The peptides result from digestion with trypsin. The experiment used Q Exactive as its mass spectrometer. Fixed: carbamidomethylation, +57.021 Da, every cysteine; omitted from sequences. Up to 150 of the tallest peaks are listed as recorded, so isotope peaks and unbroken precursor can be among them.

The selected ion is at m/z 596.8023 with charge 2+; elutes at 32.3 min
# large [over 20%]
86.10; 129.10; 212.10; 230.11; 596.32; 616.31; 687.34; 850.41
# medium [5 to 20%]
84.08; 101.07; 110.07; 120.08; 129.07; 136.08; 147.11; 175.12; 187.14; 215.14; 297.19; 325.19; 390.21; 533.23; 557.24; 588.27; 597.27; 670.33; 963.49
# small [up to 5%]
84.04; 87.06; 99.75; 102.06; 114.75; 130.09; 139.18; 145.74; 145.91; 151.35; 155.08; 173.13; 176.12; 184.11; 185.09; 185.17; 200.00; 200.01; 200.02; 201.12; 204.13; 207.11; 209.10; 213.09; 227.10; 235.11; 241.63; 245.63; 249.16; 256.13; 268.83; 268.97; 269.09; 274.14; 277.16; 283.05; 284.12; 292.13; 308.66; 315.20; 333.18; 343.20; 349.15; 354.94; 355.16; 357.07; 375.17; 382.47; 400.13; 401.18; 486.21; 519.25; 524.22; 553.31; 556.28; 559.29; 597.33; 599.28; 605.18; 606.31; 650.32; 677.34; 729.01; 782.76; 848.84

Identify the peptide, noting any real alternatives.
GATLYAPEGASR, 0.99

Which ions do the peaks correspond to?
imm. E-H2O = 84.04, imm. L/I = 86.10, a2 = 101.07, imm. E = 102.06, b2 = 129.07, imm. Y = 136.08, y1 = 175.12, y1+i = 176.12, int(TL-CO) = 187.14, int(YA-CO) = 207.11, b3-H2O = 212.10, int(TL) = 215.14, int(PE) = 227.10, b3 = 230.11, int(YA) = 235.11, int(LY-CO) = 249.16, int(LY) = 277.16, int(PEG) = 284.12, y6²⁺ = 308.66, a4 = 315.20, b4-H2O = 325.19, b4 = 343.20, int(APEG) = 355.16, y4 = 390.21, y5 = 519.25, b6-H2O = 559.29, y6-NH3 = 599.28, y6 = 616.31, y7 = 687.34, y8 = 850.41, y9 = 963.49
Looks chimeric with: HAYNAIINSQATTAADK (3+), giving y1 = 147.11, b2 = 209.10, y3 = 333.18, b4 = 486.21, b5 = 557.24, y6 = 606.31, b6 = 670.33, y7 = 677.34